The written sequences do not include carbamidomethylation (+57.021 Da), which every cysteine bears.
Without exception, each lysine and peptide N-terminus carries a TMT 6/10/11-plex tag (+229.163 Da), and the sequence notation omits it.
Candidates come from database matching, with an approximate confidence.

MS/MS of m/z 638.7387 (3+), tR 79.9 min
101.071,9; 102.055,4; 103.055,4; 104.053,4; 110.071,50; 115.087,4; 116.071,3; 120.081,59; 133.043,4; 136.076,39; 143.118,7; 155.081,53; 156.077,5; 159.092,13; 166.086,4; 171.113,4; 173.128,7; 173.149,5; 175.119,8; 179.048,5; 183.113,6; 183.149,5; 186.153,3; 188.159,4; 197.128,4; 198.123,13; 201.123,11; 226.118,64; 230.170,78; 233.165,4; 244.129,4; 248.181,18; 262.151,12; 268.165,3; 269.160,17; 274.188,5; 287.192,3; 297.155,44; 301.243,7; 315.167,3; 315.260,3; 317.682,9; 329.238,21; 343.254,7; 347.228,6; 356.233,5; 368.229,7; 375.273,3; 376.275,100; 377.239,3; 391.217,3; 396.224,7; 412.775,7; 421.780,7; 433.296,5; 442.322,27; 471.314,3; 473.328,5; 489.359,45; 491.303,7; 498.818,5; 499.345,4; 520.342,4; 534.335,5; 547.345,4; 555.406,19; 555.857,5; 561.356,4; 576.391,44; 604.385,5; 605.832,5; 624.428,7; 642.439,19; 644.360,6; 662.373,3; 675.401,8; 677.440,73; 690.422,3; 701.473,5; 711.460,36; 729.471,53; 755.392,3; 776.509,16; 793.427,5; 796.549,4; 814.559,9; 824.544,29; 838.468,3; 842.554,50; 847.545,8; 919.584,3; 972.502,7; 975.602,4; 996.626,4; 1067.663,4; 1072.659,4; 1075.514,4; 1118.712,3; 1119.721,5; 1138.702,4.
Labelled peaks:
- y1, 376.28
- y2, 489.36
- y3, 576.39
- y4, 677.44
- y5, 776.51
- y6, 847.55
- y8, 975.60
- y9, 1072.66
- b1, 329.24
- b2, 442.32
- b3, 555.41
- b4, 642.44
- b5, 729.47
- b6, 842.55
- b8, 996.63
- b9, 1067.66
- b10, 1138.70
- b4-H2O, 624.43
- b5-H2O, 711.46
- b6-H2O, 824.54
- a1, 301.24
- a5, 701.47
- a6, 814.56
- int. AV-CO, 143.12
- int. PG, 155.08
- int. AV, 171.11
- int. LS-CO, 173.13
- int. LS-H2O, 183.11
- int. LS, 201.12
- int. PGA, 226.12
- int. LPG, 268.17
- int. PGAA, 297.16
- int. PGAAV, 396.22
- tag ion, 230.17
Match: VLLSSLPGAAVTSIK [99%]
Calculated mass: 1913.1967 Da
Cleavages seen: 14 of 14
Precursor neutral mass: 1913.194 Da

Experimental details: Proteolytic enzyme: trypsin. MS instrument: Q Exactive | fragmentation: HCD.